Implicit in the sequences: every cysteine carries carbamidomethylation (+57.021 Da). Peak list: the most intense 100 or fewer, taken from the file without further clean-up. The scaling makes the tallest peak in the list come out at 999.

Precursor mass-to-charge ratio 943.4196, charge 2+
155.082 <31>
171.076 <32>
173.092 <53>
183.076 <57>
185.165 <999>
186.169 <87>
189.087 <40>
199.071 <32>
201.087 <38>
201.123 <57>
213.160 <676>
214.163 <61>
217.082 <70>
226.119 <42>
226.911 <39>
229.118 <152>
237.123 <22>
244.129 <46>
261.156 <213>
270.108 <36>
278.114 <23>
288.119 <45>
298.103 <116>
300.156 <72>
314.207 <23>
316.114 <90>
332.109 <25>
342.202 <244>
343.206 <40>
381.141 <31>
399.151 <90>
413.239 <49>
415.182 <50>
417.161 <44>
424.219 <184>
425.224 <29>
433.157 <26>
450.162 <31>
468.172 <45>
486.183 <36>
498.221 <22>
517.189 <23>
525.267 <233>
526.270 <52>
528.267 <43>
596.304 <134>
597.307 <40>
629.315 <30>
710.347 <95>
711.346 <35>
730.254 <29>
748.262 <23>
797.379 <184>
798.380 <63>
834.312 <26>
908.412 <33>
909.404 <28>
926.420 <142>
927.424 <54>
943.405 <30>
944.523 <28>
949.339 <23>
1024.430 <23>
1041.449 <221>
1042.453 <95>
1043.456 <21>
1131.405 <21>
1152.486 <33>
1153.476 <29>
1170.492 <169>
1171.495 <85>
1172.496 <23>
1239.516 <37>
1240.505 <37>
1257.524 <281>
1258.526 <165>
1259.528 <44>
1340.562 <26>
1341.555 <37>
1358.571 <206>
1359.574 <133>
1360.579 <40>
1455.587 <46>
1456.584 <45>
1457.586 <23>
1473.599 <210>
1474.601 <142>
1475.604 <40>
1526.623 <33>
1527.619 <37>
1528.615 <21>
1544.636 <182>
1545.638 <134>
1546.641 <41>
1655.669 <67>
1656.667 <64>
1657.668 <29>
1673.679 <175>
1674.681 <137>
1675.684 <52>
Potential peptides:
- IVEADTSEDQ[Deamidated]SNATYNK | almost certain, 99%
Monoisotopic mass: 1884.8225 Da
Explained intensity: 92%
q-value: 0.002
Source protein: Sodium/potassium-transporting ATPase subunit alpha (A4LAB2)
Location: 402-418
Measured neutral mass: 1884.825 Da
Order taken from the database: I1-V2, N16-K17
Peak assignments:
a2: 185.165
b2: 213.160
y11: 1257.524
b3: 342.202
y4: 525.267
y9: 1041.449
y2: 261.156
y13: 1473.599
y12: 1358.571
y7: 797.379
y3: 424.219
y14: 1544.636
y15: 1673.679
y10: 1170.492
y11 isotope: 1258.526
internal VE: 229.118
y8: 926.420
y13 isotope: 1474.601
y15 isotope: 1674.681
y14 isotope: 1545.638
y5: 596.304
y12 isotope: 1359.574
internal EAD-H2O: 298.103
y9 isotope: 1042.453
y6: 710.347
internal EAD: 316.114
a2 isotope: 186.169
y10 isotope: 1171.495
internal VEA: 300.156
internal DT: 217.082
y15-H2O: 1655.669
y15-H2O isotope: 1656.667
y7 isotope: 798.380
b2 isotope: 214.163
internal EA-H2O: 183.076
internal VE-CO: 201.123
y8 isotope: 927.424
internal AT: 173.092
y15 2nd isotope: 1675.684
y4 isotope: 526.270
internal VEAD: 415.182
b4: 413.239
y13-H2O: 1455.587
y2-NH3: 244.129
y13-H2O isotope: 1456.584
internal ADT: 288.119
internal EADT: 417.161
y11 2nd isotope: 1259.528
b5: 528.267
y14 2nd isotope: 1546.641
y5 isotope: 597.307
y12 2nd isotope: 1360.579
y13 2nd isotope: 1475.604
internal TS: 189.087
b3 isotope: 343.206
internal EA: 201.087
y11-H2O: 1239.516
y14-NH3: 1527.619
y12-NH3: 1341.555
internal ADT-H2O: 270.108
y6 isotope: 711.346
y10-H2O: 1152.486
y14-H2O: 1526.623
y8-H2O: 908.412
internal DT-H2O: 199.071
internal TS-H2O: 171.076
internal AT-H2O: 155.082
b6: 629.315
y3 isotope: 425.224
y15-H2O 2nd isotope: 1657.668
internal DTSE: 433.157
y12-H2O: 1340.562
internal SED: 332.109
y10 2nd isotope: 1172.496
y9-NH3: 1024.430
y13-H2O 2nd isotope: 1457.586
a3: 314.207
internal YN: 278.114
y14-NH3 isotope: 1528.615
y9 2nd isotope: 1043.456

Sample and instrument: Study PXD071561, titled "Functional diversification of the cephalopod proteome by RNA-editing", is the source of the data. Source species: Doryteuthis pealeii. Peptides were generated by digestion with trypsin. These are HCD spectra acquired on Orbitrap Exploris 480.